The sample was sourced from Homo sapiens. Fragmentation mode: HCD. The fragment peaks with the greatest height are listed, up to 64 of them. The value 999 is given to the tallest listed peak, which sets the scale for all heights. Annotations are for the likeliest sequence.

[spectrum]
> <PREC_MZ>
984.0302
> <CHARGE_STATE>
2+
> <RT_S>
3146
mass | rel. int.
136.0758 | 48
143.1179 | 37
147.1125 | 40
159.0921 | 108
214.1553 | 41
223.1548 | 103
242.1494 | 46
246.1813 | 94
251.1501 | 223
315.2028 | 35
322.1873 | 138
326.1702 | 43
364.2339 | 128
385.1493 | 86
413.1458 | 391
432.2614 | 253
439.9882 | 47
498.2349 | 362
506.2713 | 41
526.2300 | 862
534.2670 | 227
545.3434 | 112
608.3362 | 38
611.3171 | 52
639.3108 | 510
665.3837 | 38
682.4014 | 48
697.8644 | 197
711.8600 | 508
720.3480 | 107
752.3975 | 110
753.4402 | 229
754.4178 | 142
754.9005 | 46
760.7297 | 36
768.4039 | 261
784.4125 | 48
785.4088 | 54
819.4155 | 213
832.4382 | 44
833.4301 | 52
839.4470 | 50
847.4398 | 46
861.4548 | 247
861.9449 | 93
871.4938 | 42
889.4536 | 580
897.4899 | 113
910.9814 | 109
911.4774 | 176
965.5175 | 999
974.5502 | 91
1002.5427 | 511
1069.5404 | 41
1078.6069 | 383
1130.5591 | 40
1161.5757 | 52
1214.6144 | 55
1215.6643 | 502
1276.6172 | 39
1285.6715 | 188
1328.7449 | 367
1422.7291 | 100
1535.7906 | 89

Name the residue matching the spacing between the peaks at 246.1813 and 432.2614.
Peak-to-peak difference 186.0801; matches tryptophan (W), residue mass 186.0793.

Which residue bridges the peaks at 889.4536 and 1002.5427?
Observed 113.0891, residue mass 113.0841, matched to leucine or isoleucine (L/I).

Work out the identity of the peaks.
147.1125 y1 +K, 246.1813 y2 +V, 432.2614 y3 +W, 545.3434 y4 +L, 682.4014 y5 +H, 753.4402 y6 +A, 965.5175 y8 +PD, 1078.6069 y9 +I, 1215.6643 y10 +H, 608.3362 y10^2+, 1328.7449 y11 +L, 413.1458 b3 +[-17.0265]-QDW, 526.2300 b4 +L, 639.3108 b5 +I, 752.3975 b6 +L, 889.4536 b7 +H, 1002.5427 b8 +I, 1214.6144 b10 +PD, 1285.6715 b11 +A, 1422.7291 b12 +H, 711.8600 b12^2+, 1535.7906 b13 +L, 768.4039 b13^2+, 861.4548 b14^2+ +W, 910.9814 b15^2+ +V, 665.3837 y5-NH3, 385.1493 a3, 498.2349 a4, 611.3171 a5, 974.5502 a8, 223.1548 int(LH-CO), 251.1501 int(LH), 322.1873 int(AHL), 326.1702 int(IPD), 364.2339 int(ILH), 534.2670 int(PDAHL), 720.3480 int(PDAHLW), 159.0921 Imm-W, 911.4774 b15^2+ 13C

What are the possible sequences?
[-17.0265]-QDWLILHIPDAHLWVK
Confidence in the match: confident, 99%

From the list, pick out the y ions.
y1, y2, y3, y4, y5, y6, y8, y9, y10 and y11.

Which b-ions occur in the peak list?
b3, b4, b5, b6, b7, b8, b10, b11, b12, b13, b14 and b15.

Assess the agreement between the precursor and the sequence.
Theory gives m/z 984.0305; the error is then -0.3 ppm.

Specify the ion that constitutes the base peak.
The peak at m/z 965.5175 comes from y8, that is, the last 8 residues (PDAHLWVK), charge 1+.